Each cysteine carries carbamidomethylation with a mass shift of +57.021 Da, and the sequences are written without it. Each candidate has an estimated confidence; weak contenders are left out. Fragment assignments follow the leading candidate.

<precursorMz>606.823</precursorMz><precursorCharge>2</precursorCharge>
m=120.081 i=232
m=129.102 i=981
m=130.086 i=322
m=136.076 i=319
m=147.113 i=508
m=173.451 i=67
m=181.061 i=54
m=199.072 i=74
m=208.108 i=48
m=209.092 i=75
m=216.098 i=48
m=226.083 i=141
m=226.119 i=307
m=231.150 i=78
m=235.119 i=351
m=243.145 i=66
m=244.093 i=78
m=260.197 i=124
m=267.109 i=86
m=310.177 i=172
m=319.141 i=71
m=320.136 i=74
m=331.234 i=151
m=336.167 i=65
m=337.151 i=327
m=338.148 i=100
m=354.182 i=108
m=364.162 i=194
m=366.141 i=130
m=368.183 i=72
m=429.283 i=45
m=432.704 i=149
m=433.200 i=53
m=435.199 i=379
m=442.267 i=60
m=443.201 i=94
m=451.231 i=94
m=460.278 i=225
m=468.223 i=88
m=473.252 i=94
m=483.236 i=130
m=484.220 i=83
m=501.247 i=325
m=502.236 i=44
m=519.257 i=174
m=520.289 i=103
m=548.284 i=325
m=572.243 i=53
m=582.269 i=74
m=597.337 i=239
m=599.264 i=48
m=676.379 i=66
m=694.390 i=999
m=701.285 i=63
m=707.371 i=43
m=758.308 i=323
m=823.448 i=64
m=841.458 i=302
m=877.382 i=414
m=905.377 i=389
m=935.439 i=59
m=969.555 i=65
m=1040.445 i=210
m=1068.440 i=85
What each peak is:
147.11	y1 +K
260.20	y2 +I
331.23	y3 +A
460.28	y4 +E
597.34	y5 +H
694.39	y6 +P
841.46	y7 +F
969.56	y8 +K
244.09	b2 +EN
519.26	b4 +KF
129.10	y1-H2O
130.09	y1-NH3
442.27	y4-H2O
676.38	y6-H2O
823.45	y7-H2O
226.08	b2-H2O
354.18	b3-H2O
501.25	b4-H2O
502.24	b4-NH3
368.18	b6-H2O++
432.70	b7-H2O++
433.20	b7-NH3++
935.44	b8-H2O
468.22	b8-H2O++
216.10	a2
235.12	int PH
243.15	int NK
267.11	int HE
320.14	int HEA-H2O
338.15	int HEA
364.16	int PHE
435.20	int PHEA
451.23	int HEAI
548.28	int PHEAI
120.08	immonium F
Assignment: ENKFPHEAIK [very high]
Mods: none
Share of listed intensity explained: 65%
Bond coverage: 8 of 9
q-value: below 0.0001
From protein: Rubredoxin (bcd, D5RDA0)
Location: 34-43
Likely also present: NRGDEEGFYK, 2+, precursor 607.78. Ions: y2 310.18, b4 443.20, b5 572.24, b6 701.29, b7 758.31, b8 905.38, b9 1068.44

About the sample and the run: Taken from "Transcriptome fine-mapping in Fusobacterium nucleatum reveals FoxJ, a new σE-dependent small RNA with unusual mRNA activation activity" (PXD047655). Sample from Fusobacterium nucleatum subsp. nucleatum ATCC 23726. Sample conditions: strain: ATCC 23726; material: cells; genome: NZ_CP028109.1. Peptides were produced with trypsin as the protease. Note that the data were acquired on Orbitrap Fusion with HCD fragmentation.